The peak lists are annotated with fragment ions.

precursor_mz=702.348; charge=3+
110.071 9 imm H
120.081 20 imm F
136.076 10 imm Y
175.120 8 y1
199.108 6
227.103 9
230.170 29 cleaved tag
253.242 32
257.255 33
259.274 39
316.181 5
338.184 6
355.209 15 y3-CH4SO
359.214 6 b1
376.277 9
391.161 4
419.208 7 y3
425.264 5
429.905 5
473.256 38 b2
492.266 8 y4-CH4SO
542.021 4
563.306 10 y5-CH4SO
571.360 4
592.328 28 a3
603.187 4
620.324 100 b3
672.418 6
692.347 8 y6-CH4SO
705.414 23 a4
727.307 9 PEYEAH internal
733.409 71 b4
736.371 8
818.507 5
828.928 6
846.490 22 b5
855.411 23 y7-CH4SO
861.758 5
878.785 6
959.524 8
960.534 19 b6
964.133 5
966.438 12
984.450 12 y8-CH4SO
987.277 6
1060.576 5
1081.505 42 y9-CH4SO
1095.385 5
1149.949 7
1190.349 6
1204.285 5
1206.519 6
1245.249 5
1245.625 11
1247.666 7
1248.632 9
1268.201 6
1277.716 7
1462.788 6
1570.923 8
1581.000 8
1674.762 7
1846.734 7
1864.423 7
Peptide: (tmt)-ENFIINPEYEAHPM(ox)R
Confidence: 0.99
PTMs: a TMT 6/10/11-plex tag on the N-terminus and oxidation on M14; Formula: C91[13C]4H142N23[15N]O28S; Calculated monoisotopic mass: 2104.0251 Da; Bonds covered: 8 of 14; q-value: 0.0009; Protein match: Radial spoke head protein 4A (MGAL_10B056313, A0A8B6FT60); Observed mass: 2104.022 Da

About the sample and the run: Sampled organism(s): Mytilus galloprovincialis. The sample: run type: fraction series; material: gills; mixed conditions: control, solvent control (acetone) and TDCPP 10 µg/L at 7 and 28 days; extract: high pH reversed-phase peptide fraction; fraction: fraction 3. Proteins were proteolysed with trypsin. The data come from LTQ Orbitrap Elite.